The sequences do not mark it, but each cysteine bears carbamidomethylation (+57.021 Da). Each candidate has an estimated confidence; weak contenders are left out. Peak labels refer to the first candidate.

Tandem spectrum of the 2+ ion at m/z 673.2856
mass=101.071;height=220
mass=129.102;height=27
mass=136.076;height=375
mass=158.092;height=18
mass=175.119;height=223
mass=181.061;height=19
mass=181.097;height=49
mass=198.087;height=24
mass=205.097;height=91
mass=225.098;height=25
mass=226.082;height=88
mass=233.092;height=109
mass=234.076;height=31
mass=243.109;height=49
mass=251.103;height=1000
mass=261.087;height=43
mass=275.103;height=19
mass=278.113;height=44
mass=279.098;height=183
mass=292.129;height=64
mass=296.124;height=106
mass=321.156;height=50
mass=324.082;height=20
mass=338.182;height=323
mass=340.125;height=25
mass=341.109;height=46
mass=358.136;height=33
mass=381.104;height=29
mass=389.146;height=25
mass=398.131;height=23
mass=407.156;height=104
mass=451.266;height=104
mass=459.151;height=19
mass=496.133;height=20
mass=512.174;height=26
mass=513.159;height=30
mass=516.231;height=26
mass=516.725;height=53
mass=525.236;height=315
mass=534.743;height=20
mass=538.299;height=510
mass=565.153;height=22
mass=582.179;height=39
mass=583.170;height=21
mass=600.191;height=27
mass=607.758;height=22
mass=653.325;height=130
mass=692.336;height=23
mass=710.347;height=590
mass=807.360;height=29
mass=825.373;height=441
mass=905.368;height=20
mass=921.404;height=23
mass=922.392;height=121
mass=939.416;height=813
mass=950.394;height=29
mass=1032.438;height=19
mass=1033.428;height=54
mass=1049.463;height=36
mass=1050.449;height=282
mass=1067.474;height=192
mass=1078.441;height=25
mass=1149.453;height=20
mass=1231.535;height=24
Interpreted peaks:
  101.07 immonium Q
  136.08 immonium Y
  158.09 y1-NH3
  175.12 y1
  243.11 int. QN
  251.10 a2
  261.09 b2-H2O
  279.10 b2
  292.13 int. YQ
  321.16 y2-NH3
  338.18 y2
  358.14 int. QND
  389.15 b3-H2O
  407.16 b3
  451.27 y3
  525.24 y9-H2O^2+
  538.30 y4
  653.33 y5
  692.34 y6-H2O
  710.35 y6
  807.36 y7-H2O
  825.37 y7
  921.40 y8-H2O
  922.39 y8-NH3
  939.42 y8
  1049.46 y9-H2O
  1050.45 y9-NH3
  1067.47 y9
Candidates:
1) N[Deamidated]YQNDGDSIYR [98%]
PTMs: deamidation on N1
Chemical formula: C56H80N16O23
Calculated mass: 1344.5582 Da
Precursor error: -1.2 ppm
Explained intensity: 83%
Cleavages seen: 9 of 10
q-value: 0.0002
Order not fixed by the main ion series: N1-Y2

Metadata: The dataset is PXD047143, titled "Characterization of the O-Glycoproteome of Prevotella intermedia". This sample is of Prevotella intermedia ATCC 25611 = DSM 20706 origin. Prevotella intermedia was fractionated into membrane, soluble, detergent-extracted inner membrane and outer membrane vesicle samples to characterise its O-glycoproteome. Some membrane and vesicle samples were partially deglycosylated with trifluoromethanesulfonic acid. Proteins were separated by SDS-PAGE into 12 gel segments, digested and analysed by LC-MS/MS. Sample details: strain: ATCC 25611. Protease: trypsin. Which instrument? Orbitrap Fusion Lumos.